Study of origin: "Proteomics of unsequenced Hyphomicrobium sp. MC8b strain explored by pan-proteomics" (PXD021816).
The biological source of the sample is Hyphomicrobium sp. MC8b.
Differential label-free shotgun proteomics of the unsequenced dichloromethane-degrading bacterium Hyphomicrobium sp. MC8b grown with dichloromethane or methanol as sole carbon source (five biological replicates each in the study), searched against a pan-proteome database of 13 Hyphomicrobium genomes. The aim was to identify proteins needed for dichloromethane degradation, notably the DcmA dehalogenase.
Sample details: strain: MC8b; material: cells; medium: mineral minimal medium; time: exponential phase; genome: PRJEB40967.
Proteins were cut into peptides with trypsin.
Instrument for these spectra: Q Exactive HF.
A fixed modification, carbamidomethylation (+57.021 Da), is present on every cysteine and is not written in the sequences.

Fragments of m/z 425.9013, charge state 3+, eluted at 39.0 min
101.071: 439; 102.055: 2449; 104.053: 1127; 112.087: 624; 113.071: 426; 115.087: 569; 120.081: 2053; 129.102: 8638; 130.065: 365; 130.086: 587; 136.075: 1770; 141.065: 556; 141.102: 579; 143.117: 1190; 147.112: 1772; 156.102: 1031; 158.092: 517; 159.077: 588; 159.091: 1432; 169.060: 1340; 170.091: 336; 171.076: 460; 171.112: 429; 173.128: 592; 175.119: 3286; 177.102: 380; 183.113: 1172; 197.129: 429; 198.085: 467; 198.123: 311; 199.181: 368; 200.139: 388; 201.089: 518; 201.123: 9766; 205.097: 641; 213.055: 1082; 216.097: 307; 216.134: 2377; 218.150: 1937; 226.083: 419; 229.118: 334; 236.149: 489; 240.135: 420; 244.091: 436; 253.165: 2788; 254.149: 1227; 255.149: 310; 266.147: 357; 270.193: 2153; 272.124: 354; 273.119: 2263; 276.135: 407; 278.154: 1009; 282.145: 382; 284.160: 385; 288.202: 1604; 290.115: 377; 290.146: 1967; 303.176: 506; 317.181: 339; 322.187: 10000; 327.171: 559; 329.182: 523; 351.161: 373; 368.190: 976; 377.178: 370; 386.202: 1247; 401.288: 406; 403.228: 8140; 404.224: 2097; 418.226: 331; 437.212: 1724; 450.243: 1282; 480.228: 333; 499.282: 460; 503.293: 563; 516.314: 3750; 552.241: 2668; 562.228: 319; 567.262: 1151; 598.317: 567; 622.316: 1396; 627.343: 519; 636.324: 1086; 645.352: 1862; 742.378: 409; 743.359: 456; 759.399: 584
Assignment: SKTSINELLRD - 99%
Matched intensity: 24%; Bonds covered: 7 of 10; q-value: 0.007
Peak identities:
y3: 403.228
y4: 516.314
immonium E: 102.055
b2: 216.134
y2-17: 273.119
y2: 290.146
y5: 645.352
b4-18: 386.202
immonium R-17: 112.087
y6: 759.399
y5-18: 627.343
b5-18: 499.282
b7-17: 743.359
b7-18: 742.378
b3: 317.181
b2-18: 198.123